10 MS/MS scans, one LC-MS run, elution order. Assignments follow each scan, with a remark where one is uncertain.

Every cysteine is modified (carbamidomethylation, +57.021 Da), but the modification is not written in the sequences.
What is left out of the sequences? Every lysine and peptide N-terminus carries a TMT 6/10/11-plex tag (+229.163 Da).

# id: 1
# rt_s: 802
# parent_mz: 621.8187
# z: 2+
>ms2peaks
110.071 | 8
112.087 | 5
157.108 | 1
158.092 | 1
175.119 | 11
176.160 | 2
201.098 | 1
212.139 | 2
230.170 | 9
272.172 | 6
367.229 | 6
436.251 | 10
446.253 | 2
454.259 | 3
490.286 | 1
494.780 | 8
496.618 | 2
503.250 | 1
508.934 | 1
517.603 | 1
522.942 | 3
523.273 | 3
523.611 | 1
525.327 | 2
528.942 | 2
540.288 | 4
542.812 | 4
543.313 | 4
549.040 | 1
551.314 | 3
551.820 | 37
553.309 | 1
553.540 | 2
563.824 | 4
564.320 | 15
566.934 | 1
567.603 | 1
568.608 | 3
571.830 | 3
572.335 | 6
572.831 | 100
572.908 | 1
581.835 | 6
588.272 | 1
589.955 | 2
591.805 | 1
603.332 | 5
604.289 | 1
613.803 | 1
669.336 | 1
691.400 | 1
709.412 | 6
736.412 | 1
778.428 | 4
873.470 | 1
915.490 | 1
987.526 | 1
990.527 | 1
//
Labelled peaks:
175.119: y1
272.172: y2
525.327: y4
367.229: b1
454.259: b2
551.314: b3
157.108: y1-H2O
158.092: y1-NH3
691.400: y6-H3PO4
778.428: y7-H3PO4
436.251: b2-H2O
572.831: prec-H3PO4²⁺
110.071: imm H
112.087: imm R-NH3
230.170: tag ion
Match: HSPS[+79.9663]PRPR, probability 0.90 / HS[+79.9663]PSPRPR, probability 0.10
Too few site-determining ions to place the modification firmly.

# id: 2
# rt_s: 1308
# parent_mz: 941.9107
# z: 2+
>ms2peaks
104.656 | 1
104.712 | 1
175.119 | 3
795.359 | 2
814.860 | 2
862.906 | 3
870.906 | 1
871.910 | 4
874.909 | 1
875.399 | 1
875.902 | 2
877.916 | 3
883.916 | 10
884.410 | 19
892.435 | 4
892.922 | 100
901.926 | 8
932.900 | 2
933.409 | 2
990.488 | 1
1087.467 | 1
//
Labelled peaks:
175.119: y1
795.359: y9
1087.467: y11
990.488: b7-H3PO4
892.922: prec-H3PO4²⁺
932.900: prec-H2O²⁺
933.409: prec-NH3²⁺
Match: GGS[+79.9663]REYETGGGSSSSR, probability 0.60 / none of these, probability 0.40

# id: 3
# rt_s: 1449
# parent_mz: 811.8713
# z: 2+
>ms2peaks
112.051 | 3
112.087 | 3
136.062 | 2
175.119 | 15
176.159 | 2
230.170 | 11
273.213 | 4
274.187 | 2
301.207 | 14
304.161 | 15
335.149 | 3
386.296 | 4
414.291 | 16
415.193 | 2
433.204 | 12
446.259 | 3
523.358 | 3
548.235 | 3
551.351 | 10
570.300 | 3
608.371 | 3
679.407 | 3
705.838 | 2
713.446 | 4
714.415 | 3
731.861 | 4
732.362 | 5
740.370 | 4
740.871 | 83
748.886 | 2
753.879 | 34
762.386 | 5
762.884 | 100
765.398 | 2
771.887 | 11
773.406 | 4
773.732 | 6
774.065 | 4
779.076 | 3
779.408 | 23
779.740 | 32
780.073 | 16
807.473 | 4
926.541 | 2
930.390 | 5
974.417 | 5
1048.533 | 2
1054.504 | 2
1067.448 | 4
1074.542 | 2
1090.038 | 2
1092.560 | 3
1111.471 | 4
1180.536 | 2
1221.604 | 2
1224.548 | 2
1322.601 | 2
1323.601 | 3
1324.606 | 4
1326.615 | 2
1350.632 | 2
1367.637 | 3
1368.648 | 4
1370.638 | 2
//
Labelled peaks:
175.119: y1
304.161: y2
433.204: y3
548.235: y4
301.207: b1
414.291: b2
551.351: b3
608.371: b4
679.407: b5
807.473: b6
415.193: y3-H2O
974.417: y9-H3PO4
1111.471: y10-H3PO4
1092.560: b9-H3PO4
1221.604: b10-H3PO4
273.213: a1
386.296: a2
523.358: a3
762.884: prec-H3PO4²⁺
112.087: imm R-NH3
230.170: tag ion
Match: ALHGAQTS[+79.9663]DEER, probability 0.60 / ALHGAQT[+79.9663]SDEER, probability 0.35
Too few site-determining ions to place the modification firmly.

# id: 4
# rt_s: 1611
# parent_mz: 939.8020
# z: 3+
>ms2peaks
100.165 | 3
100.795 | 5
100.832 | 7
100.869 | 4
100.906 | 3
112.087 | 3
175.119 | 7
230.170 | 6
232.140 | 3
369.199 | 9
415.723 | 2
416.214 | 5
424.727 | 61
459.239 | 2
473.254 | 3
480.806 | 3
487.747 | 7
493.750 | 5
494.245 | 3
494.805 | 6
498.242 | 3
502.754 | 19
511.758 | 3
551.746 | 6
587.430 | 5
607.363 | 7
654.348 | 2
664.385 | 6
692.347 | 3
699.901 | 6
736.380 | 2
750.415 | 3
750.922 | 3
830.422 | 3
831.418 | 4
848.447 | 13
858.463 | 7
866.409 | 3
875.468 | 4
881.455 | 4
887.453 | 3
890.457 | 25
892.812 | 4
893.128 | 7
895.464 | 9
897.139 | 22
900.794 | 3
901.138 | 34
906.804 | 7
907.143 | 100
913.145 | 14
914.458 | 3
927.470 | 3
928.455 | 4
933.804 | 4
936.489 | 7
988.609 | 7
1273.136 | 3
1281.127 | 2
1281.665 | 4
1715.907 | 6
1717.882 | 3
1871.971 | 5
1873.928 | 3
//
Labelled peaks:
175.119: y1
232.140: y2
369.199: y3
498.242: y4
654.348: y5
848.447: y7
424.727: y7²⁺
551.746: y9²⁺
587.430: b1
988.609: b4
494.805: b4²⁺
607.363: b6²⁺
664.385: b7²⁺
699.901: b8²⁺
750.415: b9²⁺
1715.907: b11
858.463: b11²⁺
831.418: y7-NH3
415.723: y7-H2O²⁺
416.214: y7-NH3²⁺
459.239: y8-H3PO4²⁺
502.754: y9-H3PO4²⁺
866.409: y16-H3PO4²⁺
1871.971: b13-H3PO4
936.489: b13-H3PO4²⁺
1273.136: b19-H3PO4²⁺
907.143: prec-H3PO4³⁺
933.804: prec-H2O³⁺
112.087: imm R-NH3
230.170: tag ion
750.922: b9²⁺ 13C
Match: KLCQPQNATTDSS[+79.9663]PPREHGR, probability 0.99

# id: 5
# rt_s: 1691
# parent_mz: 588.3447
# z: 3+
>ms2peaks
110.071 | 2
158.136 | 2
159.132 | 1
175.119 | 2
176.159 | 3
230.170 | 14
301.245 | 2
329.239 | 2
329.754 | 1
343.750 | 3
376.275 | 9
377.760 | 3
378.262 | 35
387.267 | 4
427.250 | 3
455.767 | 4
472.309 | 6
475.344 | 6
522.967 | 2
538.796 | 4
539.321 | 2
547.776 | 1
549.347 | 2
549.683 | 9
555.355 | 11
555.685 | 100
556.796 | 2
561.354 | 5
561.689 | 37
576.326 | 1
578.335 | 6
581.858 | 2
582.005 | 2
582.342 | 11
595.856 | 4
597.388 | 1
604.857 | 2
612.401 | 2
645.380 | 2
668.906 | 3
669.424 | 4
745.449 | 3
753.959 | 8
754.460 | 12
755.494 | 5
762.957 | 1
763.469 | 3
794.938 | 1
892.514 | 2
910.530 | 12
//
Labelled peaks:
376.275: y1
475.344: y2
612.401: y3
669.424: y4
910.530: y7
455.767: y7²⁺
329.239: b1
343.750: b2²⁺
427.250: b3²⁺
892.514: y7-H2O
668.906: y9-H3PO4²⁺
378.262: b3-H3PO4²⁺
538.796: b6-H2O²⁺
595.856: b8-H3PO4²⁺
301.245: a1
555.685: prec-H3PO4³⁺
582.342: prec-H2O³⁺
110.071: imm H
230.170: tag ion
Match: VKS[+79.9663]PGSGHVK, probability 0.99

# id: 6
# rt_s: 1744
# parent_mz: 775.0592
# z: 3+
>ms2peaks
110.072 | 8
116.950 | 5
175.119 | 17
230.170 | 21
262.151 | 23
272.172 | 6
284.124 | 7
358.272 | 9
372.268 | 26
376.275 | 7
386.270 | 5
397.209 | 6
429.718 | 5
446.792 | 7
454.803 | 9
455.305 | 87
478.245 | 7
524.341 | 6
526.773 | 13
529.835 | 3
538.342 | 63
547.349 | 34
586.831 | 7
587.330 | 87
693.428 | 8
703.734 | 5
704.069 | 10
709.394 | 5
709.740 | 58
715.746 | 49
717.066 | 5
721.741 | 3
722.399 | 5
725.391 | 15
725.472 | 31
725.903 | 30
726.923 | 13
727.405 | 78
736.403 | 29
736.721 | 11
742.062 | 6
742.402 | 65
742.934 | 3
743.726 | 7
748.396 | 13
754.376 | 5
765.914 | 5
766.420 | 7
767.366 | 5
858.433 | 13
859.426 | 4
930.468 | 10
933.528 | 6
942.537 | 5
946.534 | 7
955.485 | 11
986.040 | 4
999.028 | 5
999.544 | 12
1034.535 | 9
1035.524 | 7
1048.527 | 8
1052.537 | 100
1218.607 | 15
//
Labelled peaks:
175.119: y1
262.151: y2
858.433: y8
429.718: y8²⁺
955.485: y9
478.245: y9²⁺
1052.537: y10
526.773: y10²⁺
386.270: b1
372.268: b2²⁺
1034.535: y10-H2O
1218.607: y12-H3PO4
455.305: b4-H3PO4²⁺
587.330: b6-H3PO4²⁺
742.402: prec-H3PO4³⁺
230.170: tag ion
Match: RKPS[+79.9663]PS[+79.9663]PPPPTATESR, probability 0.99

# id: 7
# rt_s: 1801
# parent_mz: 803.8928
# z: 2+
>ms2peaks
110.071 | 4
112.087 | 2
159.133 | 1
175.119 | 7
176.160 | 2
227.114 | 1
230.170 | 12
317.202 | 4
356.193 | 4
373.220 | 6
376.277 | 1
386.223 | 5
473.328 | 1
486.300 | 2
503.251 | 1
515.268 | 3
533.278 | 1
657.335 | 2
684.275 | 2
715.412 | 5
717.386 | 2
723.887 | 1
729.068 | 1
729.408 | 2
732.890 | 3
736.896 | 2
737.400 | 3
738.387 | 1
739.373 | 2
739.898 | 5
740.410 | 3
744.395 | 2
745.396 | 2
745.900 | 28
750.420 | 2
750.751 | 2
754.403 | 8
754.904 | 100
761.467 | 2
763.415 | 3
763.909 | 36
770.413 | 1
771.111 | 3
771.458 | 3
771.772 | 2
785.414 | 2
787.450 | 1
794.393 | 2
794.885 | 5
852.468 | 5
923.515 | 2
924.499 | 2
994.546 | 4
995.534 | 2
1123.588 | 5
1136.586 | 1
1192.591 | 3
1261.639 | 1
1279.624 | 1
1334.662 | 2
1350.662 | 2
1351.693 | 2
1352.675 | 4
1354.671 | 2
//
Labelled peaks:
175.119: y1
373.220: y3
486.300: y4
715.412: y7
852.468: y8
923.515: y9
994.546: y10
1123.588: y11
317.202: b1
684.275: b4
356.193: y3-NH3
1192.591: y12-H3PO4
386.223: b2-H3PO4
515.268: b3-H3PO4
657.335: b5-H3PO4
794.393: b6-H3PO4
1136.586: b10-H3PO4
754.904: prec-H3PO4²⁺
794.885: prec-H2O²⁺
110.071: imm H
112.087: imm R-NH3
230.170: tag ion
Match: SS[+79.9663]EAAHGATLPTR, probability 0.98

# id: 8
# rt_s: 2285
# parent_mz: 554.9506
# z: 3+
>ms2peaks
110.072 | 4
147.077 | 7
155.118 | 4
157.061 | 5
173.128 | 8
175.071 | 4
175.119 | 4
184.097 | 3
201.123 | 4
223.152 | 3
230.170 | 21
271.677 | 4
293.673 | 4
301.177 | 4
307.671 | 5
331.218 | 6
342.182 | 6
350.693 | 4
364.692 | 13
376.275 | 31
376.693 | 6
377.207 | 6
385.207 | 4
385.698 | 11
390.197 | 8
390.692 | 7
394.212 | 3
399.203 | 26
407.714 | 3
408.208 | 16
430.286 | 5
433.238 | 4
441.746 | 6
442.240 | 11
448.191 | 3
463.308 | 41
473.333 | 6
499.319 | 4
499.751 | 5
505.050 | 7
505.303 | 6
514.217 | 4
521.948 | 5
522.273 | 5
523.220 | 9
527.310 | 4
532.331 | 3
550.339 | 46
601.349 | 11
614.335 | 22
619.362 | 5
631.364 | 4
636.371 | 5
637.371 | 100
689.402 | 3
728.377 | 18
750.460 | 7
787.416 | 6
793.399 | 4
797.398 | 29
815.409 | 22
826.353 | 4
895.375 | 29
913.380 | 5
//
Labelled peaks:
376.275: y1
463.308: y2
550.339: y3
637.371: y4
750.460: y5
331.218: b1
430.286: b2
826.353: b5
913.380: b6
223.152: y2-H2O²⁺
532.331: y3-H2O
619.362: y4-H2O
614.335: b4-H3PO4
728.377: b5-H3PO4
815.409: b6-H3PO4
895.375: b6-H2O
147.077: internal SS-CO
157.061: internal SS-H2O
173.128: internal SL-CO
175.071: internal SS
201.123: internal SL
230.170: tag ion
Match: TVS[+79.9663]DNSLSSSK, probability 0.99

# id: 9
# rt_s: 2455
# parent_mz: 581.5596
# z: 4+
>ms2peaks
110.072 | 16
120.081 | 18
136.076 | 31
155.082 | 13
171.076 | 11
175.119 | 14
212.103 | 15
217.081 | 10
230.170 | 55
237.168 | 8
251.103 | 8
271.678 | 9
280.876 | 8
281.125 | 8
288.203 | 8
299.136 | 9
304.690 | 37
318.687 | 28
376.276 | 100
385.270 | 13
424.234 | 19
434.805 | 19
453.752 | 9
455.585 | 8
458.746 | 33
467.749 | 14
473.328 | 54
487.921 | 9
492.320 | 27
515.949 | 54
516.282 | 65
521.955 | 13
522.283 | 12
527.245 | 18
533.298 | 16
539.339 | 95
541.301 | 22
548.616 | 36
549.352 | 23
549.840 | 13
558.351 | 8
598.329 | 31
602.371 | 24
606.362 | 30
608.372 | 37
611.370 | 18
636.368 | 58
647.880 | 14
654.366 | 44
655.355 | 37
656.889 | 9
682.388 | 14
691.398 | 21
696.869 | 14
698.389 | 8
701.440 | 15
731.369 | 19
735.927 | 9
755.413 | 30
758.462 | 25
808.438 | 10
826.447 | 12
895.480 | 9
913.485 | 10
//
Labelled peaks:
376.276: y1
539.339: y2
654.366: y3
755.413: y4
826.447: y5
913.485: y6
541.301: b5²⁺
598.329: b6²⁺
655.355: b7²⁺
318.687: y3-H2O²⁺
808.438: y5-H2O
895.480: y6-H2O
385.270: b3-H3PO4²⁺
434.805: b4-H3PO4²⁺
492.320: b5-H3PO4²⁺
606.362: b7-H3PO4²⁺
656.889: b8-H3PO4²⁺
696.869: b8-H2O²⁺
735.927: b10-H3PO4²⁺
217.081: internal TD
136.076: imm Y
230.170: tag ion
Match: KLS[+79.9663]VDNNTSATDYK, probability 0.99

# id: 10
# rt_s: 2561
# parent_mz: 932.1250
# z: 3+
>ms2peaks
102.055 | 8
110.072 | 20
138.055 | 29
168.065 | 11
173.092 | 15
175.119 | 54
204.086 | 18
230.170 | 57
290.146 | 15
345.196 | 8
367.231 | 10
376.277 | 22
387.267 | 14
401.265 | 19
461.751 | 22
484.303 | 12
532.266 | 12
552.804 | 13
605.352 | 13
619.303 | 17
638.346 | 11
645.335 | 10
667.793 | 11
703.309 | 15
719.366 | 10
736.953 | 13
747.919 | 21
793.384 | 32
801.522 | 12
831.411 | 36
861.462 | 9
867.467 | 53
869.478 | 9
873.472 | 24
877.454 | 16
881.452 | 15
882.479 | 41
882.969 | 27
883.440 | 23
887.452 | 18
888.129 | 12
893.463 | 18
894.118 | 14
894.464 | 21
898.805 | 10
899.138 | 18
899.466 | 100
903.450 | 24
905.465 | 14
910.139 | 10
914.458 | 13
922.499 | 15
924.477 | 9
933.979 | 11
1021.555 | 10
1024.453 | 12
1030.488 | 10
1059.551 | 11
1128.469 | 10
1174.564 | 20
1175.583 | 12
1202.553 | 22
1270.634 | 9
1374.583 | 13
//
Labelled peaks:
175.119: y1
532.266: y4
831.411: y7
1202.553: y11
345.196: b1
801.522: b3
401.265: b3²⁺
484.303: b5-H3PO4²⁺
605.352: b9-H3PO4²⁺
645.335: b9-H2O²⁺
747.919: b12-H3PO4²⁺
899.466: prec-H3PO4³⁺
102.055: imm E
230.170: tag ion
Match: DKVPS[+79.9663]AGGGIGDGGQEPTTGNWR, probability 0.90

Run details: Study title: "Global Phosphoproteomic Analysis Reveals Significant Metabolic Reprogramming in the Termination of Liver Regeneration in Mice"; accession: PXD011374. The sample was obtained from Mus musculus. Conditions of this sample: material: liver; extract: phosphopeptides (IMAC enrichment). Protein cleavage by trypsin. Instrument = Q Exactive Plus; fragmentation = HCD.